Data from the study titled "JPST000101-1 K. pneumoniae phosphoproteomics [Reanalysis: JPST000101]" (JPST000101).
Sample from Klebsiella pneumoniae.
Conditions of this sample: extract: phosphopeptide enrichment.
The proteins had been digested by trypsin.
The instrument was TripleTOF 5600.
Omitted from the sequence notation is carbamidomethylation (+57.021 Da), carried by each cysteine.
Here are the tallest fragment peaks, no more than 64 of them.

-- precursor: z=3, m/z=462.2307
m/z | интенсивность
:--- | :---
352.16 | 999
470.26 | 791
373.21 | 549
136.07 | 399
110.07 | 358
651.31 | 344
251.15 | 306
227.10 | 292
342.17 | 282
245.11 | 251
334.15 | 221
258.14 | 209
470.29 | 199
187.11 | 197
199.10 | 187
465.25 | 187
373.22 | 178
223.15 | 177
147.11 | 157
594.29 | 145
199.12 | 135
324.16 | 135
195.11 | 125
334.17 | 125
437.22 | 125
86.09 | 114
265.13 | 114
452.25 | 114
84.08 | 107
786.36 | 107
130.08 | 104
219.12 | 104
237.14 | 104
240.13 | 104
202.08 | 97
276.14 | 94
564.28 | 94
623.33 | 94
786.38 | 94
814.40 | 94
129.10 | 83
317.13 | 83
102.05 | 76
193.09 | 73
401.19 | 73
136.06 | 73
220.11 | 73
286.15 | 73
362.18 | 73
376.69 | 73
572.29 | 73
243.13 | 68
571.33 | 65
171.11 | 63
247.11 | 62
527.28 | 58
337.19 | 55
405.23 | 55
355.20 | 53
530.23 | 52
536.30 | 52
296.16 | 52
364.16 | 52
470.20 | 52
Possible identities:
  DVHIEGYTPPEK | secure
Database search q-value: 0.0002; Species: Klebsiella pneumoniae; Order not shown by the fragments: D1-H3, Y7-T8, P10-K12
Annotation:
86.09,L/I immonium
110.07,H immonium
129.10,y1-H2O
187.11,y3^2+
227.10,internal PE
251.15,internal HI
258.14,y2-H2O
324.16,a3
334.15,b3-H2O
352.16,b3
355.20,y3-H2O
373.21,y3
437.22,internal HIEG
452.25,y4-H2O
465.25,b4
470.26,y4
594.29,b5
651.31,b6